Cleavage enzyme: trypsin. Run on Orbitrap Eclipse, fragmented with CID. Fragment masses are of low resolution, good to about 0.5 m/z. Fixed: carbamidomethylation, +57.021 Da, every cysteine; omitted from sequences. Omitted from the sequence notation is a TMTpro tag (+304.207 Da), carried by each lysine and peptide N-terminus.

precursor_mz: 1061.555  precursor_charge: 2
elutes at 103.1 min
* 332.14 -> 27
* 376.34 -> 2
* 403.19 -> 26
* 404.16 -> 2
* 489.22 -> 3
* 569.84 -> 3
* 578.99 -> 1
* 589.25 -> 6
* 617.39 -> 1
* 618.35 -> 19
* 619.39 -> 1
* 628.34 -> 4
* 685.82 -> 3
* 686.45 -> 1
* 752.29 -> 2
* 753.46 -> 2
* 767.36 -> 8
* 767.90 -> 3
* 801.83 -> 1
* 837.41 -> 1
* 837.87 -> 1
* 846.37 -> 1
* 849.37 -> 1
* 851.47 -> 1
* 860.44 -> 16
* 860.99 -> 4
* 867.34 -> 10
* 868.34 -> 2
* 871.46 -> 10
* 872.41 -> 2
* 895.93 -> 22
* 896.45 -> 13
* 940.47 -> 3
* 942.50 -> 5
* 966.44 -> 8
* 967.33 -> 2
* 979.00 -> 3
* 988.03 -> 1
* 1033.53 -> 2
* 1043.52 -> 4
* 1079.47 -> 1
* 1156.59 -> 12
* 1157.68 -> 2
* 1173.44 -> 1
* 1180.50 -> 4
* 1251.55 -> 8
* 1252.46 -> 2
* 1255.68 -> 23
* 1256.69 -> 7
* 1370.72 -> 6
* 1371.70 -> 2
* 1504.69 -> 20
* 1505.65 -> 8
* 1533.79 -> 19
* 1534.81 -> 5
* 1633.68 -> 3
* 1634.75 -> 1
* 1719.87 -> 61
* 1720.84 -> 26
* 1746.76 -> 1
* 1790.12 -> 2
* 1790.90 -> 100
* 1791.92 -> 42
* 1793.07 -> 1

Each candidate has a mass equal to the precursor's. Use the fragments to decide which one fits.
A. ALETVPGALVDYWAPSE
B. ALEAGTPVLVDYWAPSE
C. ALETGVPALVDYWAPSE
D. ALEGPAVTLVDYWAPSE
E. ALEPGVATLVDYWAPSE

E, that is, ALEPGVATLVDYWAPSE. Series b and y, matched ions: 20 for A, 20 for B, 20 for C, 22 for D and 24 for E.

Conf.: firm, 99%
Peak identities: {"y3": 332.14, "b1": 376.34, "y4": 403.19, "y4 13C": 404.16, "b2": 489.22, "y5": 589.25, "b3": 618.35, "b3 13C": 619.39, "y6": 752.29, "y7": 867.34, "y7 13C": 868.34, "b6": 871.46, "b6 13C": 872.41, "b7": 942.50, "y8": 966.44, "y8 13C": 967.33, "b8": 1043.52, "b9": 1156.59, "b9 13C": 1157.68, "y10": 1180.50, "y11": 1251.55, "y11 13C": 1252.46, "b10": 1255.68, "b10 13C": 1256.69, "b11": 1370.72, "b11 13C": 1371.70, "y14": 1504.69, "y14 13C": 1505.65, "b12": 1533.79, "b12 13C": 1534.81, "y15": 1633.68, "y15 13C": 1634.75, "b13": 1719.87, "b13 13C": 1720.84, "b14": 1790.90, "b14 13C": 1791.92}